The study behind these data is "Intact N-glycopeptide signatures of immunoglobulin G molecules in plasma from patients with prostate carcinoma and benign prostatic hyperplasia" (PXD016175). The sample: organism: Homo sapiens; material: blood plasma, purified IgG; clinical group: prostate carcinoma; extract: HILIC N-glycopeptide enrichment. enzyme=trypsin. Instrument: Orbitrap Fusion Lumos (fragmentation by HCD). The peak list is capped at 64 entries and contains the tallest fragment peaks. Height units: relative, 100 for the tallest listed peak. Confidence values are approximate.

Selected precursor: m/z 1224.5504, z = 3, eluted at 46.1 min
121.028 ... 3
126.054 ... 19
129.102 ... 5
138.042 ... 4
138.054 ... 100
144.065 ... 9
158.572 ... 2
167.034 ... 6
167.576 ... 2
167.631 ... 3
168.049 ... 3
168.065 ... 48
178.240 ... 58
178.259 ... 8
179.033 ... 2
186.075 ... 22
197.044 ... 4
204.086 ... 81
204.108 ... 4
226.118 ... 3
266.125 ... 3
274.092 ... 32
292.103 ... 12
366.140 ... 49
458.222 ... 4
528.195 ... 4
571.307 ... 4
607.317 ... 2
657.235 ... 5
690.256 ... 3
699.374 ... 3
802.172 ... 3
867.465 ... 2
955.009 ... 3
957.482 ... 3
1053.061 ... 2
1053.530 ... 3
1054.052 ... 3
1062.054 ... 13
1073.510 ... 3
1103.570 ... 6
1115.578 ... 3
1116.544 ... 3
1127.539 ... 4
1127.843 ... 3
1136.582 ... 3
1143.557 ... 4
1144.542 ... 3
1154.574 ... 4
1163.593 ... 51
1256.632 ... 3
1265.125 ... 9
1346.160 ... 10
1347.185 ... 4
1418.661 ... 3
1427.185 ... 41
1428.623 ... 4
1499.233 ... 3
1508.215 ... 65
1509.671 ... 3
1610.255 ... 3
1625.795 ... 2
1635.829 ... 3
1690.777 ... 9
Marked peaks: 867.465 y7 | 955.009 y16++ | 458.222 b4 | 571.307 b5 +L | 699.374 b6 +Q | 1143.557 b10 | 1256.632 b11 +I | 129.102 y1-H2O | 138.054 HexNAc fragment | 144.065 HexNAc fragment | 168.065 HexNAc-2H2O | 186.075 HexNAc-H2O | 204.086 HexNAc | 274.092 NeuAc-H2O | 292.103 NeuAc | 366.140 HexHexNAc | 528.195 Hex2HexNAc | 657.235 HexHexNAcNeuAc | 1062.054 Y0++ | 1163.593 Y1++ | 1265.125 Y2++ | 1346.160 Y3++ | 1427.185 Y4++ | 1508.215 Y5++ | 266.125 int. HQ
Best hit: VDKDLQSLEDILHQVEN[Glycan:HexNAc3Hex4NeuAc1]K
Est. probability: 0.90
Alternative assignments: n/a
Mods: an N-glycan of composition HexNAc3Hex4NeuAc1 on N17
Chemical formula: C150H247N29O76
Monoisotopic mass: 3670.6354 Da
Intensity explained: 74%
Order taken from the database: V1-D2, K3-D4, S7-D10, L12-K18